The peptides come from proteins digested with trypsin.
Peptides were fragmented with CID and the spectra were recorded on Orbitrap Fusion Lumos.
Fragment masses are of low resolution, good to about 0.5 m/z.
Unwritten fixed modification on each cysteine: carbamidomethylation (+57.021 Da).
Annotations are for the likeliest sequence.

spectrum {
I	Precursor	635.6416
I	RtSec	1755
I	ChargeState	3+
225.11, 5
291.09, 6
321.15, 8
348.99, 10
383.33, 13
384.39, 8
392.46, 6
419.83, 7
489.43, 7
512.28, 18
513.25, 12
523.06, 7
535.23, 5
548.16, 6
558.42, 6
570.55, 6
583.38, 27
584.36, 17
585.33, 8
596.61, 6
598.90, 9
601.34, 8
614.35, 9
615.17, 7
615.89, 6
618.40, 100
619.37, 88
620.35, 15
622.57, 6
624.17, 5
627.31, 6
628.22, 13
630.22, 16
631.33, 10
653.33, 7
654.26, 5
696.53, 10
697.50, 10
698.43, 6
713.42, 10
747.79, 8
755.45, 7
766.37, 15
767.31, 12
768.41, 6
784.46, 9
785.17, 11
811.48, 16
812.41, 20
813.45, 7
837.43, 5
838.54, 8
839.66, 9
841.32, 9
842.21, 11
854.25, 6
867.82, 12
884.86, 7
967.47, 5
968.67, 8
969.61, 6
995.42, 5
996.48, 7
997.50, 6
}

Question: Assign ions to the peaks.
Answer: y3 (383.33), y4 (512.28), y5 (583.38), y6 (696.53), y6++ (348.99), y7 (811.48), y9 (967.47), y11++ (570.55), y16++ (841.32), b2 (225.11), b6 (653.33), b7 (766.37), b8 (837.43), b10 (995.42), b3-H2O (321.15)

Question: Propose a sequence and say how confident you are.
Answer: HSNPCGIATGVDIAEAHR
Confidence in the match: confident, 99%

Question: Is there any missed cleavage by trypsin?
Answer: No site was missed.

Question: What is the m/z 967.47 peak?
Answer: m/z 967.47 is identified as y9, representing the last 9 residues (GVDIAEAHR), charge 1+.

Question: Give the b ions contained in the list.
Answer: b2, b6, b7, b8 and b10.

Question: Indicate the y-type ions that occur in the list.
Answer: y3, y4, y5, y6, y7, y9, y11 and y16.